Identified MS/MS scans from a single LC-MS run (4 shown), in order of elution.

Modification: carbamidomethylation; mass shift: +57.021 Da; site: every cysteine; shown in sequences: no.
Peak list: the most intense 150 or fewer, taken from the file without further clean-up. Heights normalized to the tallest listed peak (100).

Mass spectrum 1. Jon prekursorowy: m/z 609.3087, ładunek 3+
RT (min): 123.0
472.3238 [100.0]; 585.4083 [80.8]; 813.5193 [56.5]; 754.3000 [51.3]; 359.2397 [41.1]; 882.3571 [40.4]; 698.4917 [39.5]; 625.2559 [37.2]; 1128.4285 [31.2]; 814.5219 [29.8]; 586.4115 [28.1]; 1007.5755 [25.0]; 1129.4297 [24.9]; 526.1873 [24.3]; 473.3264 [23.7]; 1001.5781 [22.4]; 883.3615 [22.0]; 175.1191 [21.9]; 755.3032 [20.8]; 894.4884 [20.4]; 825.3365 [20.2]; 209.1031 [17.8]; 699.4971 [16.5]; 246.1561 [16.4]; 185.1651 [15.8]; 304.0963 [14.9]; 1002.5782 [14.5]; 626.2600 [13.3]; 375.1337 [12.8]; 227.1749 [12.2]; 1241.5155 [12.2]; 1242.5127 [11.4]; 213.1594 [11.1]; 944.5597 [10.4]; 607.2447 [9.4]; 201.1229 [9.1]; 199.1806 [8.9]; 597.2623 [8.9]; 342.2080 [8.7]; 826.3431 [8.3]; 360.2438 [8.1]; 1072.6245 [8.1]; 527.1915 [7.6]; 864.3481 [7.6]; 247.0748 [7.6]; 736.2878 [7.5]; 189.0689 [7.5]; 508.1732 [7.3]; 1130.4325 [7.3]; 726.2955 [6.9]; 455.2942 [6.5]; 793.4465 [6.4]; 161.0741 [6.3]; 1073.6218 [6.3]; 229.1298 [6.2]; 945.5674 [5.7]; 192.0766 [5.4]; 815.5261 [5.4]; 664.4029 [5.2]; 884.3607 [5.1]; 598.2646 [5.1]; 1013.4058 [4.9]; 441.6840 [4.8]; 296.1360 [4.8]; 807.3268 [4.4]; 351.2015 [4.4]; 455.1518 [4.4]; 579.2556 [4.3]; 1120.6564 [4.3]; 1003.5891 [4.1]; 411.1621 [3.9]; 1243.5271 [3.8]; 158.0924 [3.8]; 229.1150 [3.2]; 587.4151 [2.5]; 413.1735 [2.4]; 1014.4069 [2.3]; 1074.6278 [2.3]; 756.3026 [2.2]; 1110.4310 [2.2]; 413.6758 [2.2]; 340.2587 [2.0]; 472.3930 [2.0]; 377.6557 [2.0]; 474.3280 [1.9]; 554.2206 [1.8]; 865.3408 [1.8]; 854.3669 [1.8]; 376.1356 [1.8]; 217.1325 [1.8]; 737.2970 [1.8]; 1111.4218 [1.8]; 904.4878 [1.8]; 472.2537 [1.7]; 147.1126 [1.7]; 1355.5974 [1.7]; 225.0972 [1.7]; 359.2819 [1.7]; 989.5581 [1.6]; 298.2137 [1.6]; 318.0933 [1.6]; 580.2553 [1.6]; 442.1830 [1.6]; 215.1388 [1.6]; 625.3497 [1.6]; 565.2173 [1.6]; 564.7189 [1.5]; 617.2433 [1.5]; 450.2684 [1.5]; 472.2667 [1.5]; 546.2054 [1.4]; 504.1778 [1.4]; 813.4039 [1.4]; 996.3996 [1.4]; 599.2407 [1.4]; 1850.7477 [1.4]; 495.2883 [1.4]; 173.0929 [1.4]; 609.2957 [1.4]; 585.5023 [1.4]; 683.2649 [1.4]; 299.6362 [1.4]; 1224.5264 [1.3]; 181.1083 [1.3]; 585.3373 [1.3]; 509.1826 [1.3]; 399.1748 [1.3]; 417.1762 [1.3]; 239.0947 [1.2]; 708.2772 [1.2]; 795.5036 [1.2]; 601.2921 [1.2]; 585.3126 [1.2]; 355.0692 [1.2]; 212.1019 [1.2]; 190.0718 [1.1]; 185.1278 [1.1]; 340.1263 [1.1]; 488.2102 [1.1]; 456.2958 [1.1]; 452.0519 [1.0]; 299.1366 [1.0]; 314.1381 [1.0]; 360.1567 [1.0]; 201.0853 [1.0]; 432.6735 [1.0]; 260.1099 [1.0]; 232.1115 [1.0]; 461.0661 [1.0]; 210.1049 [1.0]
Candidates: {"AHSDDVEAGMDLILIAR": "very strong, 99%"}
Calculated mass: 1824.9040 Da
Precursor neutral mass: 1824.904 Da
Peak labels: 175.12 y(1), 246.16 y(2), 359.24 y(3), 472.32 y(4), 585.41 y(5), 698.49 y(6), 813.52 y(7), 944.56 y(8), 1001.58 y(9), 1072.62 y(10), 209.10 b(2), 296.14 b(3), 411.16 b(4), 526.19 b(5), 625.26 b(6), 754.30 b(7), 377.66 b(7)++, 825.34 b(8), 413.17 b(8)++, 882.36 b(9), 441.68 b(9)++, 1013.41 b(10), 1128.43 b(11), 564.72 b(11)++, 1241.52 b(12), 158.09 y(1)-NH3, 229.13 y(2)-NH3, 342.21 y(3)-NH3, 455.29 y(4)-NH3, 795.50 y(7)-H2O, 508.17 b(5)-H2O, 607.24 b(6)-H2O, 736.29 b(7)-H2O, 807.33 b(8)-H2O, 864.35 b(9)-H2O, 432.67 b(9)-H2O++, 181.11 a(2), 597.26 a(6), 854.37 a(9), 161.07 int GM-CO, 173.09 int EA-CO, 185.13 int IA, 189.07 int GM, 199.18 int LI-CO, 201.09 int EA, 225.10 int HS, 227.17 int LI, 247.07 int MD, 298.21 int LIA, 304.10 int GMD, 318.09 int SDD, 340.13 int HSD, 340.26 int LIL, 360.16 int MDL, 375.13 int AGMD, 455.15 int HSDD, 190.07 int GM M+1, 210.10 b(2) M+1, 360.24 y(3) M+1, 376.14 int AGMD M+1, 413.68 b(8)++ M+1, 442.18 b(9)++ M+1, 456.30 y(4)-NH3 M+1, 473.33 y(4) M+1, 474.33 y(4) M+2, 527.19 b(5) M+1, 565.22 b(11)++ M+1, 586.41 y(5) M+1, 587.42 y(5) M+2, 598.26 a(6) M+1, 626.26 b(6) M+1, 699.50 y(6) M+1, 737.30 b(7)-H2O M+1, 755.30 b(7) M+1, 756.30 b(7) M+2, 814.52 y(7) M+1, 815.53 y(7) M+2, 826.34 b(8) M+1, 883.36 b(9) M+1, 884.36 b(9) M+2, 945.57 y(8) M+1, 1002.58 y(9) M+1, 1003.59 y(9) M+2, 1014.41 b(10) M+1, 1073.62 y(10) M+1, 1074.63 y(10) M+2, 1129.43 b(11) M+1, 1130.43 b(11) M+2, 1242.51 b(12) M+1

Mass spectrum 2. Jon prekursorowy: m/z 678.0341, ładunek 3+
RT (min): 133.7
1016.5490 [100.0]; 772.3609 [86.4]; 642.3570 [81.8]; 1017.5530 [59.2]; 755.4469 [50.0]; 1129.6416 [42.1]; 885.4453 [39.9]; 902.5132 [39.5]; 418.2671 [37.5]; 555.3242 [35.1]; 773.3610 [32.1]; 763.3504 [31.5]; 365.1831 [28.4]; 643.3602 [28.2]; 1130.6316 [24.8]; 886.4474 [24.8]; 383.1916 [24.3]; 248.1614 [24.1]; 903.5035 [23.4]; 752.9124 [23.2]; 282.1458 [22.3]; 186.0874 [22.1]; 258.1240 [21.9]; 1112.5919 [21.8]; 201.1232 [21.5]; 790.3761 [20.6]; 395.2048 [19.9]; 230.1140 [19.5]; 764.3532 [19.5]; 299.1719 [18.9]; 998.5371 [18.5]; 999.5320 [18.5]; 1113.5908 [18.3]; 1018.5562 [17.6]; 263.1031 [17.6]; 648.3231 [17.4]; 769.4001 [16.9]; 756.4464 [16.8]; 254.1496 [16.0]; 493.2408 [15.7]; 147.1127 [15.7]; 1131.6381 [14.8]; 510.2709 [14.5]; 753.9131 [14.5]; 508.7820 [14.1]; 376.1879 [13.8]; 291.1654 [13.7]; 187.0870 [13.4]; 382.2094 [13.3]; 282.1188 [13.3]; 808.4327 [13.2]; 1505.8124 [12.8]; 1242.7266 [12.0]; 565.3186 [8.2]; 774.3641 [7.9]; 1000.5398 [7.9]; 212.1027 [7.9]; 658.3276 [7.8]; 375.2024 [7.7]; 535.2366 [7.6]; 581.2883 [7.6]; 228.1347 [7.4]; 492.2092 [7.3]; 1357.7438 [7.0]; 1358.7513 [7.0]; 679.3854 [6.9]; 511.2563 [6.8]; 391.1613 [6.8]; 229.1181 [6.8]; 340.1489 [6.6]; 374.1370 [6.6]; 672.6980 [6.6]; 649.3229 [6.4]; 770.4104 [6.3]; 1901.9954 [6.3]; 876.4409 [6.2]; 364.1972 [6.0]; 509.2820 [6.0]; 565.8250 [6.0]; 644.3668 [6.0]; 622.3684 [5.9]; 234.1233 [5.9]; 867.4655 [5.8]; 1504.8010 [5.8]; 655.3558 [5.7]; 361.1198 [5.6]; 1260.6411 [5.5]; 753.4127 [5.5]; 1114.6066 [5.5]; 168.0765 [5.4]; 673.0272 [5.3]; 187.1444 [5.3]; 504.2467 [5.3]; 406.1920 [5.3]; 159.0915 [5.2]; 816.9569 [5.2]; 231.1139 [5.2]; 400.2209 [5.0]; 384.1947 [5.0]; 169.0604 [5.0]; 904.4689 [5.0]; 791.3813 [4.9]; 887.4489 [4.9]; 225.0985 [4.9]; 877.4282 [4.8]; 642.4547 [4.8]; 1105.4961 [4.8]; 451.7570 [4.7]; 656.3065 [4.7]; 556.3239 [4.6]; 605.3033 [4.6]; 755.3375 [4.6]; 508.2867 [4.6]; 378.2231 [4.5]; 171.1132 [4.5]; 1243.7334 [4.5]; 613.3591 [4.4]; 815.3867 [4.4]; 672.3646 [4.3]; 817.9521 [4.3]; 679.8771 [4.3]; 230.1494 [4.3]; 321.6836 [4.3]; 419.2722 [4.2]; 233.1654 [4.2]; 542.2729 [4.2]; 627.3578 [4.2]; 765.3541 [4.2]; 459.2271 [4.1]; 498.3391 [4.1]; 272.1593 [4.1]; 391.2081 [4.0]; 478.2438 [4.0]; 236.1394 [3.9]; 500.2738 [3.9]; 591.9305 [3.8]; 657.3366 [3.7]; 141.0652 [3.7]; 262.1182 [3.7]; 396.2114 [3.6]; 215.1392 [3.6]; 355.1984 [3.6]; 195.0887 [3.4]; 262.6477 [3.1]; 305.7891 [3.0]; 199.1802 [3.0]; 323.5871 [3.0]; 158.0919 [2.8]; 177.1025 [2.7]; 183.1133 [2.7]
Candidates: {"QGLTQFDIINFISHGITK": "very strong, 99%"}
Calculated mass: 2031.0789 Da
Precursor neutral mass: 2031.080 Da
Peak labels: 147.11 y(1), 248.16 y(2), 418.27 y(4), 555.32 y(5), 642.36 y(6), 321.68 y(6)++, 755.45 y(7), 378.22 y(7)++, 902.51 y(8), 451.76 y(8)++, 508.78 y(9)++, 1129.64 y(10), 565.32 y(10)++, 1242.73 y(11), 1357.74 y(12), 1504.80 y(13), 752.91 y(13)++, 867.47 y(15)++, 186.09 b(2), 299.17 b(3), 400.22 b(4), 790.38 b(7), 1016.55 b(9), 230.15 y(2)-H2O, 201.12 y(4)-NH3++, 500.27 y(9)-NH3++, 613.36 y(11)-NH3++, 808.43 y(14)-NH3++, 168.08 b(2)-H2O, 169.06 b(2)-NH3, 282.15 b(3)-NH3, 382.21 b(4)-H2O, 383.19 b(4)-NH3, 510.27 b(5)-H2O, 511.26 b(5)-NH3, 657.34 b(6)-H2O, 658.33 b(6)-NH3, 772.36 b(7)-H2O, 885.45 b(8)-H2O, 998.54 b(9)-H2O, 1112.59 b(10)-H2O, 1260.64 b(11)-NH3, 158.09 a(2), 672.36 prec-NH3+++, 171.11 int GL, 187.14 int LT-CO, 195.09 int HG, 212.10 int TQ-H2O, 215.14 int LT, 225.10 int SH, 228.13 int IN, 229.12 int DI, 230.11 int TQ, 234.12 int NF-CO, 254.15 int GLT-H2O, 262.12 int NF, 263.10 int FD, 272.16 int GLT, 282.12 int SHG, 375.20 int INF, 376.19 int FDI, 391.16 int QFD, 395.20 int ISHG, 492.21 int TQFD, 504.25 int QFDI, 384.19 b(4)-NH3 M+1, 396.21 int ISHG M+1, 419.27 y(4) M+1, 509.28 y(9)++ M+1, 556.32 y(5) M+1, 565.83 y(10)++ M+1, 643.36 y(6) M+1, 644.37 y(6) M+2, 672.70 prec-NH3+++ M+1, 673.03 prec-NH3+++ M+2, 753.41 y(13)++ M+1, 756.45 y(7) M+1, 773.36 b(7)-H2O M+1, 774.36 b(7)-H2O M+2, 791.38 b(7) M+1, 886.45 b(8)-H2O M+1, 887.45 b(8)-H2O M+2, 999.53 b(9)-H2O M+1, 1000.54 b(9)-H2O M+2, 1017.55 b(9) M+1, 1018.56 b(9) M+2, 1113.59 b(10)-H2O M+1, 1243.73 y(11) M+1, 1358.75 y(12) M+1
Another precursor seems to contribute: AWLGYGFMNDIDLEDSGK, 3+, precursor 677.64. Ions: 258.12 b(2), 291.17 y(3), 406.19 y(4), 535.24 y(5), 648.32 y(6), 763.35 y(7), 1105.50 y(10)

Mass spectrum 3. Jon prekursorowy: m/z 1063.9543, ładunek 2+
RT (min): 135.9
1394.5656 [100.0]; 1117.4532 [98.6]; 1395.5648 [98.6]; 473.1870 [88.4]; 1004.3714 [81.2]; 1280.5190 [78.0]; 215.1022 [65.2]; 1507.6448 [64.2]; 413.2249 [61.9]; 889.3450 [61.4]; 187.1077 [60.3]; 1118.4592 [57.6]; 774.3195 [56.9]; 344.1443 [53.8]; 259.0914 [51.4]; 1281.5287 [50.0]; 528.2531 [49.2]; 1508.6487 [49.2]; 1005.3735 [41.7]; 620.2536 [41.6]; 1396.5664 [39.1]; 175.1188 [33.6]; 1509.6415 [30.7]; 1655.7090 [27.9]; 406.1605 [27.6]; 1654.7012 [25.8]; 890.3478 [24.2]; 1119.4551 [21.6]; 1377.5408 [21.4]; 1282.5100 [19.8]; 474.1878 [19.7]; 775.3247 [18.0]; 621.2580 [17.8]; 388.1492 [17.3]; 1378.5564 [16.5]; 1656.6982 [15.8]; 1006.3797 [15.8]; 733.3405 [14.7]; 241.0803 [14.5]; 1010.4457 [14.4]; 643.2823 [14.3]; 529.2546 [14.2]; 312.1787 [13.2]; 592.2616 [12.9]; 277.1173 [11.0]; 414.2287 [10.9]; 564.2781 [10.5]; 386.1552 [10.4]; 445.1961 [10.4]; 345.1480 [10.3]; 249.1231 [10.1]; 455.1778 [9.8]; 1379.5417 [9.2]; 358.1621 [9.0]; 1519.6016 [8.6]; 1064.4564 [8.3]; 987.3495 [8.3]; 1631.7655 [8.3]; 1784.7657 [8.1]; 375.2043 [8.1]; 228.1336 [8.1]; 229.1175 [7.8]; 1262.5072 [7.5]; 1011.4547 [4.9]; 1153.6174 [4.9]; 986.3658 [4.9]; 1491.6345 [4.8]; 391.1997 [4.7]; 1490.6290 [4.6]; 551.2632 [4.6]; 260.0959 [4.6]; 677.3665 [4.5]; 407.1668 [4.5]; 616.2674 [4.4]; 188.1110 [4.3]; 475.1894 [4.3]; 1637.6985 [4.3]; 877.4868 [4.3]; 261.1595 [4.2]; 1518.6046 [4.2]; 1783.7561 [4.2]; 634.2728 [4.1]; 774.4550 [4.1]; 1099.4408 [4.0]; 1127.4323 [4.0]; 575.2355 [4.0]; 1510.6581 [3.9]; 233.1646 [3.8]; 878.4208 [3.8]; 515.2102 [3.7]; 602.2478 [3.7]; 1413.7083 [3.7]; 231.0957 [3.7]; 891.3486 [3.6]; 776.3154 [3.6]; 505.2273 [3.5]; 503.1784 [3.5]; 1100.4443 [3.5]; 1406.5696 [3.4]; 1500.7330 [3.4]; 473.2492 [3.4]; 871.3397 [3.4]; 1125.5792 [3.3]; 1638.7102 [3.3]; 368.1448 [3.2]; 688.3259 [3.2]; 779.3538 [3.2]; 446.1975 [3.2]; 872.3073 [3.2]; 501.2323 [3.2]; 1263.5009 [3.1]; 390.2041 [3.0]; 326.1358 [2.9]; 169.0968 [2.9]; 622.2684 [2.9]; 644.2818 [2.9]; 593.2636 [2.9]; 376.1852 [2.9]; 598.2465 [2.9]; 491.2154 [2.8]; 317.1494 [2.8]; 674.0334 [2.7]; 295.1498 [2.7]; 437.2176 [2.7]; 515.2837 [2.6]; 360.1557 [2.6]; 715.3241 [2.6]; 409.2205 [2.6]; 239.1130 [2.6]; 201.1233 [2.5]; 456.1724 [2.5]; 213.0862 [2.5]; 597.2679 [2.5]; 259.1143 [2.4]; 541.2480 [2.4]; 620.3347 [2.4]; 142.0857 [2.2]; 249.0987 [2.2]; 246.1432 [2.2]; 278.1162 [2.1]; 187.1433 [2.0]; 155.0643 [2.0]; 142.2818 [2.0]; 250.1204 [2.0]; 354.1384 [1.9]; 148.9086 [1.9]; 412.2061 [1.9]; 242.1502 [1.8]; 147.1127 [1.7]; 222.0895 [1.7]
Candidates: {"DVEEFLNYLDDMDDTHR": "very strong, 99%"}
Calculated mass: 2125.8899 Da
Precursor neutral mass: 2125.894 Da
Peak labels: 175.12 y(1), 312.18 y(2), 413.22 y(3), 528.25 y(4), 643.28 y(5), 774.32 y(6), 889.35 y(7), 1004.37 y(8), 1117.45 y(9), 1280.52 y(10), 1394.57 y(11), 1507.64 y(12), 1654.70 y(13), 1783.76 y(14), 215.10 b(2), 344.14 b(3), 473.19 b(4), 620.25 b(5), 733.34 b(6), 1010.45 b(8), 295.15 y(2)-NH3, 871.34 y(7)-H2O, 986.37 y(8)-H2O, 987.35 y(8)-NH3, 1099.44 y(9)-H2O, 1262.51 y(10)-H2O, 1377.54 y(11)-NH3, 1490.63 y(12)-NH3, 1637.70 y(13)-NH3, 326.14 b(3)-H2O, 455.18 b(4)-H2O, 602.25 b(5)-H2O, 715.32 b(6)-H2O, 187.11 a(2), 592.26 a(5), 201.12 int VE-CO, 228.13 int LN, 229.12 int VE, 231.10 int EE-CO, 233.16 int FL-CO, 239.11 int TH, 241.08 int EE-H2O, 249.12 int EF-CO, 259.09 int EE, 261.16 int FL, 277.12 int EF, 354.14 int DTH, 358.16 int VEE, 375.20 int FLN, 388.15 int EEF-H2O, 390.20 int EFL, 391.20 int LNY, 406.16 int EEF, 505.23 int VEEF, 188.11 a(2) M+1, 260.10 int EE M+1, 345.15 b(3) M+1, 407.17 int EEF M+1, 414.23 y(3) M+1, 474.19 b(4) M+1, 475.19 b(4) M+2, 529.25 y(4) M+1, 593.26 a(5) M+1, 621.26 b(5) M+1, 644.28 y(5) M+1, 775.32 y(6) M+1, 890.35 y(7) M+1, 891.35 y(7) M+2, 1005.37 y(8) M+1, 1006.38 y(8) M+2, 1011.45 b(8) M+1, 1100.44 y(9)-H2O M+1, 1118.46 y(9) M+1, 1119.46 y(9) M+2, 1263.50 y(10)-H2O M+1, 1281.53 y(10) M+1, 1395.56 y(11) M+1, 1396.57 y(11) M+2, 1491.63 y(12)-NH3 M+1, 1508.65 y(12) M+1, 1509.64 y(12) M+2, 1638.71 y(13)-NH3 M+1, 1655.71 y(13) M+1, 1656.70 y(13) M+2, 1784.77 y(14) M+1

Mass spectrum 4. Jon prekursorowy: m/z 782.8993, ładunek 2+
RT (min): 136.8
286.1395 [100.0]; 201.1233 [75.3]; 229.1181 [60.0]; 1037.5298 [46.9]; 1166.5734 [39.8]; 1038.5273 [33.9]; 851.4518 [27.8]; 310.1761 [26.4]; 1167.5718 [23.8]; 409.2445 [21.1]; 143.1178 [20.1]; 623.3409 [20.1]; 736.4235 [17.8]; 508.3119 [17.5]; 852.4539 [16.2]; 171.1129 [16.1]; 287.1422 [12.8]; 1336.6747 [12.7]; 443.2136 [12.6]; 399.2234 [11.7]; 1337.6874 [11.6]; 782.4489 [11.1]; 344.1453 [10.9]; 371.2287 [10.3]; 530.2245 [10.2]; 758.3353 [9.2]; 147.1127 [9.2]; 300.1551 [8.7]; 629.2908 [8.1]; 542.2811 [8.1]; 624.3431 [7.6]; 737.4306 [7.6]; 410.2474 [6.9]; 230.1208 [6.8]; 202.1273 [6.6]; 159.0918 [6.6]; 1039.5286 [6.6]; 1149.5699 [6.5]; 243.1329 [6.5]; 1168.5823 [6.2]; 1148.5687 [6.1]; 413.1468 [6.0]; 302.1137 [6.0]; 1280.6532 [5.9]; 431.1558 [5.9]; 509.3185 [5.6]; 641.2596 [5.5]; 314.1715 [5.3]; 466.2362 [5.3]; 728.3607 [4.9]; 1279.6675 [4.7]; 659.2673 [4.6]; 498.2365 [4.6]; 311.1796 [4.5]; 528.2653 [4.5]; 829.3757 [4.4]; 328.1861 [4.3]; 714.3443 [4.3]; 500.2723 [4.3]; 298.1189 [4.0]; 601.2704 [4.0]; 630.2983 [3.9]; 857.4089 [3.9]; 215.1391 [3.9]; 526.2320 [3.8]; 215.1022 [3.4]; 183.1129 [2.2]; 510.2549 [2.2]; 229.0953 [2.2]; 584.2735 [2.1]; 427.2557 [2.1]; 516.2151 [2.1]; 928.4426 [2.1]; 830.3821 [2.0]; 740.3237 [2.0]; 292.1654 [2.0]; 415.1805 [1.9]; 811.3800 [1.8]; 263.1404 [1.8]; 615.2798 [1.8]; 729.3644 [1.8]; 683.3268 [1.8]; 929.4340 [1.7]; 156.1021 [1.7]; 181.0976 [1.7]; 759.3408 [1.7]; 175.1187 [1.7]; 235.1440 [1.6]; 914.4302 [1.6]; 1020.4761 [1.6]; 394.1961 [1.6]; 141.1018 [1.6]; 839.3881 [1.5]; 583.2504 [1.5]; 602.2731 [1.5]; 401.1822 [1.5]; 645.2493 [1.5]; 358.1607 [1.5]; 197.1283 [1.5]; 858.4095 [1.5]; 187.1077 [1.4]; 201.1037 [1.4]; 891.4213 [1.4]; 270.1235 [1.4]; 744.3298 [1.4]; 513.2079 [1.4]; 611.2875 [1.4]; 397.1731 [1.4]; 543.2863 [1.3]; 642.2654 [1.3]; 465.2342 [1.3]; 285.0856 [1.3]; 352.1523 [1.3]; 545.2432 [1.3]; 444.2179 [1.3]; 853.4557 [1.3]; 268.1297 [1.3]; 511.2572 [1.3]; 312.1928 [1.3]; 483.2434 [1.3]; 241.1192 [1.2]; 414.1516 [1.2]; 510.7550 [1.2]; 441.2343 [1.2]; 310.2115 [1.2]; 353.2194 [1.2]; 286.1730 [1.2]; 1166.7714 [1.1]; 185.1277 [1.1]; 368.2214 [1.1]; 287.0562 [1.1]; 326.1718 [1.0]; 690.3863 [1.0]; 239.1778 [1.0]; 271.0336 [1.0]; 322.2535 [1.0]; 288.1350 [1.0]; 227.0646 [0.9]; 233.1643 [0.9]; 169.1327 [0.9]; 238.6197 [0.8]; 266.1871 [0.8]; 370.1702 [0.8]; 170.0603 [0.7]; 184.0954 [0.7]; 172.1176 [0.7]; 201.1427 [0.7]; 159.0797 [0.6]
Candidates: {"DLGLEWDIDVVYK": "very strong, 99%"}
Calculated mass: 1563.7821 Da
Precursor neutral mass: 1563.784 Da
Peak labels: 147.11 y(1), 310.18 y(2), 409.24 y(3), 508.31 y(4), 623.34 y(5), 736.42 y(6), 851.45 y(7), 1037.53 y(8), 1166.57 y(9), 1279.67 y(10), 1336.67 y(11), 229.12 b(2), 286.14 b(3), 399.22 b(4), 528.27 b(5), 714.34 b(6), 829.38 b(7), 292.17 y(2)-H2O, 1148.57 y(9)-H2O, 268.13 b(3)-H2O, 510.25 b(5)-H2O, 201.12 a(2), 371.23 a(4), 500.27 a(5), 143.12 int LG-CO, 171.11 int LG, 187.11 int DV-CO, 215.10 int DV, 215.14 int LE-CO, 235.14 int VY-CO, 243.13 int LE, 263.14 int VY, 300.16 int GLE, 302.11 int WD, 314.17 int DVV, 328.19 int IDV, 344.15 int DID, 413.15 int EWD-H2O, 427.26 int IDVV, 431.16 int EWD, 443.21 int DIDV, 530.22 int WDID, 159.09 immonium W, 172.12 int LG M+1, 202.13 a(2) M+1, 230.12 b(2) M+1, 287.14 b(3) M+1, 311.18 y(2) M+1, 410.25 y(3) M+1, 414.15 int EWD-H2O M+1, 444.22 int DIDV M+1, 509.32 y(4) M+1, 511.26 b(5)-H2O M+1, 624.34 y(5) M+1, 737.43 y(6) M+1, 830.38 b(7) M+1, 852.45 y(7) M+1, 853.46 y(7) M+2, 1038.53 y(8) M+1, 1039.53 y(8) M+2, 1149.57 y(9)-H2O M+1, 1167.57 y(9) M+1, 1168.58 y(9) M+2, 1337.69 y(11) M+1

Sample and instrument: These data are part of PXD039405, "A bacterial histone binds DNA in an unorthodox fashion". The sample: organism: Bdellovibrio bacteriovorus; material: cells; extract: whole cell extract; method: Q Exactive, HCD, 120 min gradient. The enzyme used for digestion was trypsin. MS2 fragmentation method: HCD.